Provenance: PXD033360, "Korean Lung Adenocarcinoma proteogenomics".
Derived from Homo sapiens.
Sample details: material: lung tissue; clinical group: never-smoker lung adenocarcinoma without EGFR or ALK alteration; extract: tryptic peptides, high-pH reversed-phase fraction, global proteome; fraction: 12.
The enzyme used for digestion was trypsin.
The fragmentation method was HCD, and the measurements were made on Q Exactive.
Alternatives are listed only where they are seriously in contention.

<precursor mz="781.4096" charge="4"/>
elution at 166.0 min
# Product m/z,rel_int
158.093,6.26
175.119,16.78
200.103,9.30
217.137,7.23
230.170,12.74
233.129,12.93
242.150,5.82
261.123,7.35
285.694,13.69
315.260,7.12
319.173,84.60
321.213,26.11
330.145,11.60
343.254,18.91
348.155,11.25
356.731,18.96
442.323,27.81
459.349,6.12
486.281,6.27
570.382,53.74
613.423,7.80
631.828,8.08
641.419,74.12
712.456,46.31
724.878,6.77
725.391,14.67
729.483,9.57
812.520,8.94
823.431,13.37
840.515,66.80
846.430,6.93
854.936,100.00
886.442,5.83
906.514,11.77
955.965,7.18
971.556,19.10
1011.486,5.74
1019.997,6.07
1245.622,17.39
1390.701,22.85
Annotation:
- 158.09: y1-17
- 175.12: y1
- 200.10: QA internal
- 230.17: whole tag
- 233.13: PY-28 internal
- 242.15: LQ internal
- 261.12: PY internal
- 315.26: a1
- 319.17: y3
- 330.15: PYS-18 internal
- 343.25: b1
- 348.16: PYS internal
- 442.32: b2
- 570.38: b3
- 613.42: a4
- 631.83: y11^2+
- 641.42: b4
- 712.46: b5
- 724.88: y13^2+
- 812.52: a6
- 823.43: y7
- 840.52: b6
- 846.43: y15-17^2+
- 854.94: y15^2+
- 955.97: y17^2+
- 971.56: b7
- 1011.49: y18-17^2+
- 1020.00: y18^2+
- 1245.62: y11-17
Interpretation: (+229.16)-LVQAAQMLQSDPYSVPARDYLIDGSR
Confidence: 99%
Close rivals: none
PTMs: a TMT 6/10/11-plex tag on the N-terminus
Formula: C134[13C]4H221N36[15N]O43S
Cleavages seen: 15 of 25
Protein: Vinculin (VCL, P18206)
Location: 88-113
Taxon: Homo sapiens
Observed mass: 3121.609 Da
Order not shown by the fragments: S10-D11, P12-Y13, S14-V15, P16-D19, Y20-D23, G24-S25